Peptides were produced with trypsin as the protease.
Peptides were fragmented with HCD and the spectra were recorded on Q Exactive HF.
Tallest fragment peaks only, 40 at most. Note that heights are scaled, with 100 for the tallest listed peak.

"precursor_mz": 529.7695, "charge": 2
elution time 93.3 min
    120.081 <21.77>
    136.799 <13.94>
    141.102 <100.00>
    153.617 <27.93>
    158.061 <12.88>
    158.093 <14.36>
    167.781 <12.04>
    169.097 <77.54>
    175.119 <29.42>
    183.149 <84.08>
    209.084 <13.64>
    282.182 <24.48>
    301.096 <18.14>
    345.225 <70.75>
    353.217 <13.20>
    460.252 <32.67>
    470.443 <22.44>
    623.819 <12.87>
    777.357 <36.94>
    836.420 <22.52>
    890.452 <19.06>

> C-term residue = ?
Residue: arginine (R).

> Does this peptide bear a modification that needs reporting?
None.

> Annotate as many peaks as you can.
175.119 is y1 +R, 345.225 is y3 +GL, 460.252 is y4 +D, 777.357 is y7 +AMD, 890.452 is y8 +I, 169.097 is b2 +AP, 282.182 is b3 +I, 353.217 is b4 +A, 158.093 is y1-NH3, 141.102 is a2

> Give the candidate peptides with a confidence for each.
APIAMDDGLR
Confidence: 0.99

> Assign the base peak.
m/z 141.102 is assigned as a2, that is, the first 2 residues (AP), charge 1+, minus CO.

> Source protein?
Elongation factor Tu (tuf-2_1, A0A081LN25, Aeromonas caviae), residues 365 to 374; the same sequence is also encoded elsewhere (other genes: 6).